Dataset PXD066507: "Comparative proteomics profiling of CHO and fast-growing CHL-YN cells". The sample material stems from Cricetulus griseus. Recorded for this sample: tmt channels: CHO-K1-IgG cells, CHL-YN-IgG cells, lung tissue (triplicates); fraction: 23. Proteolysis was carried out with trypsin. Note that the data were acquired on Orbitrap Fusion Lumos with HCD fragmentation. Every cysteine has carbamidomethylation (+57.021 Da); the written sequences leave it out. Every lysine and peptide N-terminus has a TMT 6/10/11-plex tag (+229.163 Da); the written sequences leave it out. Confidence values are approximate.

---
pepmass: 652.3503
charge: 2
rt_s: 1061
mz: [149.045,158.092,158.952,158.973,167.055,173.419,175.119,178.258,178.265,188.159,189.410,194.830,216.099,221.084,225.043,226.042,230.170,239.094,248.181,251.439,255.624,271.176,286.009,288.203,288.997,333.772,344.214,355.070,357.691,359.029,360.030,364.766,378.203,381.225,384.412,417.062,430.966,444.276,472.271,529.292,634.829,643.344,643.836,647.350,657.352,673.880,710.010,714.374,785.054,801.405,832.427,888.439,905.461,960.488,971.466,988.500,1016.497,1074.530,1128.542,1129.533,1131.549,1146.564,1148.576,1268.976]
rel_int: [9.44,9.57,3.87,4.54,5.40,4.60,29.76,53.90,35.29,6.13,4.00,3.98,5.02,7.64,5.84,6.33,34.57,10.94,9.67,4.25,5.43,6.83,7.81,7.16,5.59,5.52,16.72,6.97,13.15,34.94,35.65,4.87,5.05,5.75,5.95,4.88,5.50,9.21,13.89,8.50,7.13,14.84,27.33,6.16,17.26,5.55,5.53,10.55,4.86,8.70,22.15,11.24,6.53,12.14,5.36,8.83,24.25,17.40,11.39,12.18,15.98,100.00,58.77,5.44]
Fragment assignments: y1-NH3 at 158.092, y1 at 175.119, intact tag at 230.170, y2-NH3 at 271.176, y2 at 288.203, b1 at 344.214, a2 at 444.276, b2 at 472.271, b3 at 529.292, p-H2O^2+ at 643.344, p-NH3^2+ at 643.836, y6 at 647.350, b4 at 657.352, b5 at 714.374, b6 at 801.405, y8 at 832.427, b7 at 888.439, y9 at 960.488, a8 at 988.500, b8 at 1016.497
Rank 1: NQGQGSSQLR (high)
Mods: only the fixed ones | Elemental formula: C49[13C]4H91N18[15N]O19 | Mass error: +1.3 ppm | Matched intensity: 34% | Source protein: GTPase IMAP family member 4 (Gimap4, A0A8C2MJI4) | Position in protein: 23-32 | Protein's organism: Cricetulus griseus | Precursor neutral mass: 1302.686 Da | Peptide ends: one end was not made by the enzyme | Stretches of unproven order: none